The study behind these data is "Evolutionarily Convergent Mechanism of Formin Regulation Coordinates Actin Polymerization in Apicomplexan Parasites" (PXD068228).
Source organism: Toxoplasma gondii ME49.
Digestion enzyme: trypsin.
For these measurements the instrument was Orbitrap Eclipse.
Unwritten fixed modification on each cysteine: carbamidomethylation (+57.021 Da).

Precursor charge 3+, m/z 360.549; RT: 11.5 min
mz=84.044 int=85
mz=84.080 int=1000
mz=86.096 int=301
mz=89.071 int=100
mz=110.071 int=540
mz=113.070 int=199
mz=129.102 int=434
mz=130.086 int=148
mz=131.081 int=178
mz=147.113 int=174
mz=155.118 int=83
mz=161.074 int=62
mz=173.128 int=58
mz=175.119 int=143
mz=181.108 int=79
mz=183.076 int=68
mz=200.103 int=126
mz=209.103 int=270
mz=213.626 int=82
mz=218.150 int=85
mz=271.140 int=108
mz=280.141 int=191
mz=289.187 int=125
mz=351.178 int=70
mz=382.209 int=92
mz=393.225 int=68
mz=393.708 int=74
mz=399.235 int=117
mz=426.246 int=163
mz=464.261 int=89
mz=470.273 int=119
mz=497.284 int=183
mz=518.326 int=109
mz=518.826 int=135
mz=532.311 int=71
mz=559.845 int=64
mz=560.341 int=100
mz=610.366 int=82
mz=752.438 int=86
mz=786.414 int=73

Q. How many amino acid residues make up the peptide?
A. The peptide has 11 residues.

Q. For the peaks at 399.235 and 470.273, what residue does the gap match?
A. The distance between the peaks is 71.038, which fits the residue mass of alanine (A), 71.037.

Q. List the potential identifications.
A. KAQAALAHAAK
Conf.: almost certain, 99%

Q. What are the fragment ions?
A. immonium K-NH3 at 84.080; immonium H at 110.071; y1-H2O at 129.102; immonium L/I at 86.096; internal AHA at 280.141; y5 at 497.284; y1 at 147.113; y4 at 426.246; y1-NH3 at 130.086; y3 at 289.187; b5 at 470.273; b4 at 399.235; internal AQA at 271.140; b4-NH3 at 382.209; y8 at 752.438; immonium Q-NH3 at 84.044; y2 at 218.150; y6 at 610.366; y4++ at 213.626; internal AHAA at 351.178; internal ALAH at 393.225

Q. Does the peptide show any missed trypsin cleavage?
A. missed=1; after K1.

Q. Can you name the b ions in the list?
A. b4 and b5.

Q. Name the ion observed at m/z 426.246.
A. Identity of m/z 426.246: y4 - the last 4 residues (HAAK), charge 1+.